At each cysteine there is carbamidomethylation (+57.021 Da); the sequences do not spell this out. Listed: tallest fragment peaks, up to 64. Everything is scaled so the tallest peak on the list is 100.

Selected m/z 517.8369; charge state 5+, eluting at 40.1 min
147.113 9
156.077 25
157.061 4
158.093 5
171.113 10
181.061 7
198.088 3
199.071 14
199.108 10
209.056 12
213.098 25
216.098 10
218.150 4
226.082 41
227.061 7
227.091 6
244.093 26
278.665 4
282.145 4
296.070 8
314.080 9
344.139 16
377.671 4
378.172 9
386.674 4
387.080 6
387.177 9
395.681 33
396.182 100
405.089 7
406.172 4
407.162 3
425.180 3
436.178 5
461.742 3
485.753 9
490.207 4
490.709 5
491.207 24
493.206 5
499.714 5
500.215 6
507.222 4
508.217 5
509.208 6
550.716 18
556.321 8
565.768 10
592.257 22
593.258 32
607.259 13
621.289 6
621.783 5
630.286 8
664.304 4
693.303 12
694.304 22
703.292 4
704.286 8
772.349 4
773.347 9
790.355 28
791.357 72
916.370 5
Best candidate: VNKECCHGDLLECAD[-18.0106]DRAELAK [0.15]; or VNKECCHGDLLECADD[-18.0106]RAELAK [0.15]; or VNKECCHGDLLECADDRAE[-18.0106]LAK [0.10]; or another sequence or form [0.60]
Observed mass: 2584.148 Da
Peaks accounted for, assuming the first: 147.113 is y1+ +K | 218.150 is y2+ +A | 485.753 is y9++ | 565.768 is y10++ +C | 630.286 is y11++ +E | 791.357 is y20+++ | 493.206 is b8++ | 550.716 is b9++ +D | 607.259 is b10++ +L | 621.289 is y11-H2O++ | 621.783 is y11-NH3++

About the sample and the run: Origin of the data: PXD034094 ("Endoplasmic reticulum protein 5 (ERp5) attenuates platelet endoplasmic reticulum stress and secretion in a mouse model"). The analysed material came from Mus musculus. The sample: genotype: wild type; material: platelet releasate; treatment: thrombin 0.5 U/ml; time: 5 min; sex: male. Proteins were subjected to digestion with trypsin. Measured on Q Exactive HF (HCD).